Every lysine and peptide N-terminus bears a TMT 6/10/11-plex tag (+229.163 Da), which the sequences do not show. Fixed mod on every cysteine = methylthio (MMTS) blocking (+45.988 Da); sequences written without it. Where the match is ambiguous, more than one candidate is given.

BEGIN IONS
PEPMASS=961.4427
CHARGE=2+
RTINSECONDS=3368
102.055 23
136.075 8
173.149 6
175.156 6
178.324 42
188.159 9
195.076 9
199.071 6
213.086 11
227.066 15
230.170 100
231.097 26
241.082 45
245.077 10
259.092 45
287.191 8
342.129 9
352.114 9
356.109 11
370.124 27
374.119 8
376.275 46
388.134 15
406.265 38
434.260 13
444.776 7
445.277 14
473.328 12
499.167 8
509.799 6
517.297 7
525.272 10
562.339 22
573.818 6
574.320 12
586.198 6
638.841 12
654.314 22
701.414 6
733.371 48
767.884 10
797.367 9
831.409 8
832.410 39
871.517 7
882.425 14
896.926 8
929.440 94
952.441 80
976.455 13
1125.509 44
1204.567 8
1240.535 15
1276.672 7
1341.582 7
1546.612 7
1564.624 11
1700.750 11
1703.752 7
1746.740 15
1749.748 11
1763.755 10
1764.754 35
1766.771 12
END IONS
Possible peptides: {"GFM(+15.99)TN(+0.98)GADIDECK": "99%"}
Modifications: oxidation on M3 and deamidation on N5; Formula: C74[13C]8H130N16[15N]2O28S3; Monoisotopic mass: 1920.8673 Da; Matched intensity: 49%; Cleavages seen: 9 of 12; Neutral mass: 1920.871 Da; Order not shown by the fragments: G6-D8, I9-D10
Annotated peaks: imm E (102.055), cleaved tag (230.170), b1+ (287.191), y1+ (376.275), a2+ (406.265), b2+ (434.260), b3-CH4SO+ (517.297), y2+ (525.272), y3+ (654.314), b5-CH4SO+ (733.371), b5+ (797.367), y5+ (882.425), parent-CH4SO++ (929.440), parent-H2O++ (952.441), b8-CH4SO+ (976.455), y8+ (1125.509), b10-CH4SO+ (1204.567), y9+ (1240.535), y10+ (1341.582), b12+ (1546.612)

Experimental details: Sampled organism(s): Mus musculus. Experimental condition: strain: C57BL/6J; material: quadriceps muscle; extract: TiO2 phosphopeptide enrichment (acetyl-lysine flow-through); sex: female; mixed groups: young, aged, aged + Corylin, pooled reference. Cleavage enzyme: trypsin. Analysis was carried out on Orbitrap Fusion Lumos.